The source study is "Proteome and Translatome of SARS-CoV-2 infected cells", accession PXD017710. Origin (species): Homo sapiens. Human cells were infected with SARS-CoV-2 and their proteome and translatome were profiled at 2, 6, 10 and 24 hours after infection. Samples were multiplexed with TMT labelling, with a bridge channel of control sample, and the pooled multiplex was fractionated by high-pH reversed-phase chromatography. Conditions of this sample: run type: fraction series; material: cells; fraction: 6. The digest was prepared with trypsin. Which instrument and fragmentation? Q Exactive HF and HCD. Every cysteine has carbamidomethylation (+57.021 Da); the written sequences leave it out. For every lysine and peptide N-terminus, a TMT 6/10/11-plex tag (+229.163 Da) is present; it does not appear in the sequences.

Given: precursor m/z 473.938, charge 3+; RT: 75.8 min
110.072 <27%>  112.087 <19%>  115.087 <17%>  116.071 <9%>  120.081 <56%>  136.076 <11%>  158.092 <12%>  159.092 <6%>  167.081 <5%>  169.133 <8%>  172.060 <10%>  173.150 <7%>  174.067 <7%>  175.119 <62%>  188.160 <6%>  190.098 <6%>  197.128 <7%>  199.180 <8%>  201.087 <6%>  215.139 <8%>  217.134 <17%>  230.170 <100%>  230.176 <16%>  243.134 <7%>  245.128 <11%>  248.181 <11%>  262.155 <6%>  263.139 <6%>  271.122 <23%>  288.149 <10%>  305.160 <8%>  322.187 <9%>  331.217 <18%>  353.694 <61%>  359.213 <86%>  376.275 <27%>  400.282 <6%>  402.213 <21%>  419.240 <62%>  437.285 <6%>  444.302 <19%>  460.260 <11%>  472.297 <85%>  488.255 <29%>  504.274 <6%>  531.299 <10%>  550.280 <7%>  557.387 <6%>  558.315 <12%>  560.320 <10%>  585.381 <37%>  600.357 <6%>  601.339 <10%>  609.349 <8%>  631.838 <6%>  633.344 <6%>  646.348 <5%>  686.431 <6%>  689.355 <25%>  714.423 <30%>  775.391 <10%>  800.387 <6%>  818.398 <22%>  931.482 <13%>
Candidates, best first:
1. ELLEMRPFR	high, 99%
Mods: only the fixed ones
Calculated mass: 1418.7907 Da
Intensity explained: 70%
From protein: Actin-related protein 5 (ACTR5, Q9H9F9)
Organism: Homo sapiens
Measured neutral mass: 1418.792 Da
Matched peaks: y1 (175.119), y2 (322.187), y3 (419.240), y5 2+ (353.694), y8 2+ (531.299), b1 (359.213), b2 (472.297), b3 (585.381), b4 (714.423), y1-NH3 (158.092), y2-NH3 (305.160), y3-NH3 (402.213), y4-NH3 (558.315), y5-NH3 (689.355), y6-NH3 (818.398), y7-NH3 (931.482), a1 (331.217), a2 (444.302), a3 (557.387), a4 (686.431), int. LE-CO (215.139), int. PF-CO (217.134), int. LE (243.134), int. PF (245.128), int. MR (288.149), imm. R-NH3 (112.087), imm. F (120.081), whole tag (230.170)